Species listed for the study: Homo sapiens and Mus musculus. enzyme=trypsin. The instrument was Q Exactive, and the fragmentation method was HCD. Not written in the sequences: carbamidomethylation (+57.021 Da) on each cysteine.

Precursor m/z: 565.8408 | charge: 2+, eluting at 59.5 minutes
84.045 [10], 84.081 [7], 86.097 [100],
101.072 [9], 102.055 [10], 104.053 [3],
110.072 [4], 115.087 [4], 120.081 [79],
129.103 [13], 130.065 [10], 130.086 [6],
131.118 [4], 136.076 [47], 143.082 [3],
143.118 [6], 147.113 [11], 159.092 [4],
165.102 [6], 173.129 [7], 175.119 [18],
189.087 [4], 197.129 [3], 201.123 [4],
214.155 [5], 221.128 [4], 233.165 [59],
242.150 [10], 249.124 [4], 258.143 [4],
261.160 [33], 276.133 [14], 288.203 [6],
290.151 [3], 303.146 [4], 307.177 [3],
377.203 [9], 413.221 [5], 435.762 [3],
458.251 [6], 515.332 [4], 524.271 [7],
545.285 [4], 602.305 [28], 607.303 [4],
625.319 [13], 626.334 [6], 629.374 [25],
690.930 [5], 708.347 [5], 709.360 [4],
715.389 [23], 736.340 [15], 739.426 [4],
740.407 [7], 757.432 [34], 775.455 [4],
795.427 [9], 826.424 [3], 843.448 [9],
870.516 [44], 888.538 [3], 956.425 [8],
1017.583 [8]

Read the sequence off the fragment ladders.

Neutral precursor mass: 1129.667 Da, from m/z 565.8408 at charge 2+.

Reading from the C-terminal end, the y series starts at water plus a proton (19.018):
y1 175.119: +156.101 = R
y2 288.203: +113.084 = L/I
y4 515.332: +227.129 = perhaps A + R, or L/I + N, or Q + V (order unknown)
y5 629.374: +114.042 = N
y6 757.432: +128.058 = Q
y7 870.516: +113.084 = L/I
y8 1017.583: +147.067 = F
Mass difference, last y ion to MH+: 113.09 = L/I

From these steps alone: LFLQN[227.129 Da]LR. I and L are not distinguished.

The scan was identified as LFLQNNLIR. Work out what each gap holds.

NL weighs 227.127, for the gap of 227.129.
Whole peptide: calculated 1129.661 Da, measured 1129.667.

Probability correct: 99%
Peak labels: 84.045: imm. Q-NH3, 86.097: imm. L/I, 101.072: imm. Q, 120.081: imm. F, 175.119: y1+, 214.155: int. LQ-CO, 233.165: a2+, 242.150: int. LQ, 261.160: b2+, 288.203: y2+, 435.762: y7++, 515.332: y4+, 629.374: y5+, 740.407: y6-NH3+, 757.432: y6+, 870.516: y7+, 1017.583: y8+
Probable second peptide in the scan: AAFQLGSPWR (2+), giving 143.082: b2+, 290.151: b3+, 458.251: y3+, 545.285: y4+, 602.305: y5+, 715.389: y6+, 843.448: y7+